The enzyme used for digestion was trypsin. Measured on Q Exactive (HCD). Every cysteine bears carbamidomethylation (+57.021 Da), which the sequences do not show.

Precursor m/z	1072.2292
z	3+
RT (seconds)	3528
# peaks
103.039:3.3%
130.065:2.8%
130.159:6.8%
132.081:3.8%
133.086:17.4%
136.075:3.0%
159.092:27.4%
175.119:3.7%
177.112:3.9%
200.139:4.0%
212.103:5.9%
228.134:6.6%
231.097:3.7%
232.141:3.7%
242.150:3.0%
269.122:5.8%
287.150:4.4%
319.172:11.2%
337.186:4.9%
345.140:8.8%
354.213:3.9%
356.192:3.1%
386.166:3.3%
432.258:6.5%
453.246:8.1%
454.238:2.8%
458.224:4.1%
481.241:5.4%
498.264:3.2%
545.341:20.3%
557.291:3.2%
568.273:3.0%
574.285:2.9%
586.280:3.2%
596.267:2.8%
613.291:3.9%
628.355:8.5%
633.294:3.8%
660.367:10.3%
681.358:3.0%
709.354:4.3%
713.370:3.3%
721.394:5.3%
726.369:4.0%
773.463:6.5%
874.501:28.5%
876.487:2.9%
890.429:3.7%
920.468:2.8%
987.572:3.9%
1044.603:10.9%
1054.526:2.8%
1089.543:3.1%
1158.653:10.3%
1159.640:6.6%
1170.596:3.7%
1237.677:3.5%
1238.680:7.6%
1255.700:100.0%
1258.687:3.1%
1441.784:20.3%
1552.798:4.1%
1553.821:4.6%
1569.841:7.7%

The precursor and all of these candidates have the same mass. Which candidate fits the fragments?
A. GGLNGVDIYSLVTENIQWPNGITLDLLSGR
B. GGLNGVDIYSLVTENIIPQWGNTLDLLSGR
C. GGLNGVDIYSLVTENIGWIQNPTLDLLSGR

A. A count of matched b and y ions gives 21 for A, 14 for B and 14 for C.

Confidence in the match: firm
Fragment ions: {"y12+": 1255.70, "y8+": 874.50, "W immonium": 159.09, "y5+": 545.34, "y13+": 1441.78, "y3+": 319.17, "y10+": 1044.60, "y11+": 1158.65, "y6+": 660.37, "int. TEN": 345.14, "y12++": 628.36, "y14+": 1569.84, "y12-NH3+": 1238.68, "b3+": 228.13, "y7+": 773.46, "y4+": 432.26, "int. PN": 212.10, "b6-NH3+": 481.24, "y13++": 721.39, "b8-NH3+": 709.35, "y14-NH3+": 1552.80, "int. TENI": 458.22, "a3+": 200.14, "b8+": 726.37, "b7+": 613.29, "y9+": 987.57, "int. TE": 231.10, "y1+": 175.12, "y2+": 232.14, "y12-H2O+": 1237.68, "int. NGVD": 386.17, "b6+": 498.26, "int. NIQ": 356.19, "b11+": 1089.54, "int. IQ": 242.15, "Y immonium": 136.08, "b7-NH3+": 596.27}